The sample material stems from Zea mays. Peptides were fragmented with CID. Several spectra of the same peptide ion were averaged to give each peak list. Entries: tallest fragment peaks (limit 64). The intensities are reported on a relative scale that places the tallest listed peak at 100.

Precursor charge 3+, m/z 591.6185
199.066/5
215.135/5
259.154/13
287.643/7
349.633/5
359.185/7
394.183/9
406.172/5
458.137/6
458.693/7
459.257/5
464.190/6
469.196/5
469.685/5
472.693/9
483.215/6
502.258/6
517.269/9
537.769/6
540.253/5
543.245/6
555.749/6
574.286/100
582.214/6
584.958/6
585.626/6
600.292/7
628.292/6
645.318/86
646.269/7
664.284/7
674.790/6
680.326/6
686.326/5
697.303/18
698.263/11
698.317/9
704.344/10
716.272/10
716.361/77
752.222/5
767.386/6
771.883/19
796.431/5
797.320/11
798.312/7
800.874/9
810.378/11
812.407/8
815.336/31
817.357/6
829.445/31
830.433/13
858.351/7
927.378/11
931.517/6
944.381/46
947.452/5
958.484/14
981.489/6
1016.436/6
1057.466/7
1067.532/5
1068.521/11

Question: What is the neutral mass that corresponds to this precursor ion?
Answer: Neutral mass: 1771.834 Da; formula: (m/z − 1.00728) × 3.

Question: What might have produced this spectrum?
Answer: DDNENKVEIAAGDNIR [0.99]

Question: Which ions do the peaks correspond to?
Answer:
287.64	y5^2
349.63	b6-H2O^2
464.19	b8-NH3^2
472.69	b8^2
517.27	y4
555.75	b10-H2O^2
574.29	y5
628.29	y6-NH3
645.32	y6
698.26	b6-H2O
716.27	b6
716.36	y7
771.88	y14^2
797.32	b7-H2O
798.31	b7-NH3
812.41	y8-NH3
815.34	b7
829.45	y8
927.38	b8-NH3
944.38	b8
958.48	y9
1057.47	b9

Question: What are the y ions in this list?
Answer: y4, y5, y6, y7, y8, y9 and y14.

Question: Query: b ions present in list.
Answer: b6, b7, b8 and b9.